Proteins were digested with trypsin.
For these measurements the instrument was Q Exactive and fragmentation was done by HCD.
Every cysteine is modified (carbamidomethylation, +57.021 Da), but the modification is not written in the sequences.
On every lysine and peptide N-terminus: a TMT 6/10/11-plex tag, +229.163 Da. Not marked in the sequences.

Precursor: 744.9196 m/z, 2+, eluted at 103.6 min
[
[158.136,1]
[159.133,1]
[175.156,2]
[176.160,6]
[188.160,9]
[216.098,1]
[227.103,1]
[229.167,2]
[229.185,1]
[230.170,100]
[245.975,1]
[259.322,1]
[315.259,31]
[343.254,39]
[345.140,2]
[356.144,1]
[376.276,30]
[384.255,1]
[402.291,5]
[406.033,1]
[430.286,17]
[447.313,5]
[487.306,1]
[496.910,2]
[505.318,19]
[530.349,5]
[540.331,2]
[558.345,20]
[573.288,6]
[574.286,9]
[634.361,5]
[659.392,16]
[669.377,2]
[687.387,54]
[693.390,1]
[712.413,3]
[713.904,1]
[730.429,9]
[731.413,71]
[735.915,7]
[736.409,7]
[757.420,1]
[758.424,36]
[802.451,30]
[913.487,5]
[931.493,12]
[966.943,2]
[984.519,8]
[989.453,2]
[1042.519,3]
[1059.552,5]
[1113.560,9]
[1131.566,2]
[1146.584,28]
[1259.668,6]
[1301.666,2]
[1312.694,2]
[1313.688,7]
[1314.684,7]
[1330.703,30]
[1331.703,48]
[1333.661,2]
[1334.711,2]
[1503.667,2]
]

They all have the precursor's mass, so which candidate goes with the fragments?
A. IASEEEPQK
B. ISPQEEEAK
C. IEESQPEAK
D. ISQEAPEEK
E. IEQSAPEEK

D, sequence ISQEAPEEK. b and y ions with a match: 5 for A, 9 for B, 7 for C, 15 for D and 11 for E.

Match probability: 99%
Matched peaks:
  216.098 internal SQ
  227.103 internal PE
  230.170 intact tag
  315.259 a1
  343.254 b1
  345.140 internal SQE
  356.144 internal PEE
  376.276 y1
  402.291 a2
  430.286 b2
  487.306 y2-H2O
  505.318 y2
  530.349 a3
  540.331 b3-H2O
  558.345 b3
  634.361 y3
  659.392 a4
  669.377 b4-H2O
  687.387 b4
  730.429 a5
  731.413 y4
  735.915 precursor-H2O^2+
  736.409 precursor-NH3^2+
  758.424 b5
  802.451 y5
  913.487 y6-H2O
  931.493 y6
  984.519 b7
  1042.519 y7-NH3
  1059.552 y7
  1113.560 b8
  1146.584 y8